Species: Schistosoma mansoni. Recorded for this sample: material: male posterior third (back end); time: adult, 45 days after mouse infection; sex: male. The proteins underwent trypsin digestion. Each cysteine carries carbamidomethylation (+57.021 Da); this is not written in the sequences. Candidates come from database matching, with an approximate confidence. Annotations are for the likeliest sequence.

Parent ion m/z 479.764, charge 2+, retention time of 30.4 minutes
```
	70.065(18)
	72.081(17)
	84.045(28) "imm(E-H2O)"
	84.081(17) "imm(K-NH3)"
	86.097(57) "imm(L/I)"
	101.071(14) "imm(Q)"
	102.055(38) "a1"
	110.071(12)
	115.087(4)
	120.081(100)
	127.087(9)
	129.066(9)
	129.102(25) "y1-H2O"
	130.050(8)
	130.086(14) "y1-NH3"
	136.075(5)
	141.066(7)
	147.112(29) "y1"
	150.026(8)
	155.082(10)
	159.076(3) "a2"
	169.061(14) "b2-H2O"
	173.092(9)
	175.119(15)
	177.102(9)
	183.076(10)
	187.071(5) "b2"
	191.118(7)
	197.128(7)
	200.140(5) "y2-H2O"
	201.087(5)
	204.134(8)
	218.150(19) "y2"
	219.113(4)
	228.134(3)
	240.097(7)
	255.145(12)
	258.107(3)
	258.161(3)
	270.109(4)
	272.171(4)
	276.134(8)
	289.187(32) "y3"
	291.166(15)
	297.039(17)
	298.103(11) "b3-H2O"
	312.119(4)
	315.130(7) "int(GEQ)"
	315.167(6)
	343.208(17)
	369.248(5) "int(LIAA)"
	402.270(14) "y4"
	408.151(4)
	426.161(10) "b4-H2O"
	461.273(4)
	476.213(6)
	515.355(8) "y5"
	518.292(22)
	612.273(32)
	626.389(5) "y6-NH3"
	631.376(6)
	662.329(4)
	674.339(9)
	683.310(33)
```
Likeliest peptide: EGEQLIAAK [99%]
Theoretical neutral mass: 957.5131 Da | Explained intensity: 42% | Backbone bonds with an ion: 6 of 8 | Protein match: T-complex protein 1 subunit beta (G4VQK1) | Position in protein: 63-71 | Protein's organism: Schistosoma mansoni | Order not fixed by the main ion series: E1-G2, E3-Q4